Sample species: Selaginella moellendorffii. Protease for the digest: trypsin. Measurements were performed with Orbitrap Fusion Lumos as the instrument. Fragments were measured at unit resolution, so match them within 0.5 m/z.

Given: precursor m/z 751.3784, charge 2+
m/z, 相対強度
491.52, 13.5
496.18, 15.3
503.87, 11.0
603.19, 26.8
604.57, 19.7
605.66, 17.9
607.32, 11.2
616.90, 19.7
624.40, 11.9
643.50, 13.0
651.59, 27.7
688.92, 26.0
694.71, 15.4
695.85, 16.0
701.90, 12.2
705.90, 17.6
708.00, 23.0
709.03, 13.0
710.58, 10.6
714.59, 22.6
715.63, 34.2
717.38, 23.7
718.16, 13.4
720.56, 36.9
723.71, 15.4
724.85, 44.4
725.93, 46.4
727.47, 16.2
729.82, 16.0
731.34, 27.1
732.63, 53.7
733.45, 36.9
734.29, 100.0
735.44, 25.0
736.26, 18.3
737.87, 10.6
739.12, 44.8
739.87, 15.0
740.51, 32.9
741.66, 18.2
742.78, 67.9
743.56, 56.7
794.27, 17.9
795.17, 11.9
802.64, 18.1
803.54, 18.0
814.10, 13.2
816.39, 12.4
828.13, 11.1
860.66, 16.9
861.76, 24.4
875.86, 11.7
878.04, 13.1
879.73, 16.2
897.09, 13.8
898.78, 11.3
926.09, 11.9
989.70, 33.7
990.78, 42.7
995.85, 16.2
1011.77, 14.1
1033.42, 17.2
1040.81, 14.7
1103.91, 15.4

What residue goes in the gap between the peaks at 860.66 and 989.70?
The gap amounts to 129.04; the matching residue is glutamate (E) at residue mass 129.04.

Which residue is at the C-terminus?
Lysine, written K.

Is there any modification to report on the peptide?
Modifications to report: none.

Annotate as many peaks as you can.
491.52	y4
604.57	y5
624.40	b6-H2O
732.63	y6
742.78	p-H2O(2+)
860.66	y7
989.70	y8
1011.77	b9

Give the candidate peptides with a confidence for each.
AEAQIEQQLQESK
Chance of being right: 99%

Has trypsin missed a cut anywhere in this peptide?
Zero missed sites.